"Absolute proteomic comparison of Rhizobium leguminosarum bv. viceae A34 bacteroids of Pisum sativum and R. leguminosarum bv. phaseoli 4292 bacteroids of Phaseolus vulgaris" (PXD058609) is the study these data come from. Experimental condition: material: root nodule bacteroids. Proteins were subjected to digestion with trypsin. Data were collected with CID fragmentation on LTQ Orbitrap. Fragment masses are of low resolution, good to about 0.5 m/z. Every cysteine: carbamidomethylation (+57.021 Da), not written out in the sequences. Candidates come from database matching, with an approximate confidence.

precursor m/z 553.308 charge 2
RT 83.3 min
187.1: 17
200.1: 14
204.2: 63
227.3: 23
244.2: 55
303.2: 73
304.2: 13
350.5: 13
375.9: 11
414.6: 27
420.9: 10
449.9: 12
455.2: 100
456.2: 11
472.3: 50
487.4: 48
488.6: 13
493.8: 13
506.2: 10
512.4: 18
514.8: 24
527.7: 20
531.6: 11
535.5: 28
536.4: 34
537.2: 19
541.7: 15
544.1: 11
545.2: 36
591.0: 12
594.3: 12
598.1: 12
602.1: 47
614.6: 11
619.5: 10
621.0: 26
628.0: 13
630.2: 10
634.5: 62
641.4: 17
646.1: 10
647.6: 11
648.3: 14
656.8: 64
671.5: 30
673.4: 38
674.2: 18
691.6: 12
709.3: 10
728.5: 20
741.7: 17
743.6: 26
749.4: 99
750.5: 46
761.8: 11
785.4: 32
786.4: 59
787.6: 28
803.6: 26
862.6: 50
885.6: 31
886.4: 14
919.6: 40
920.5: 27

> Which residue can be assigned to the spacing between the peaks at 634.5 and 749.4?
The match is aspartate (D): gap 114.9, residue mass 115.0.

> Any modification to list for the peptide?
No, nothing to report.

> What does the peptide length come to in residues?
10 residues.

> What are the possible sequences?
1. WGLDFAIVGK	99%

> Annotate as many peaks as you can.
y2 +GK = 204.2; y3 +V = 303.2; y5 +AI = 487.4; y6 +F = 634.5; y7 +D = 749.4; y8 +L = 862.6; y9 +G = 919.6; b2 +WG = 244.2; b4 +LD = 472.3; b5 +F = 619.5; y5 13C = 488.6; y7 13C = 750.5; y9 13C = 920.5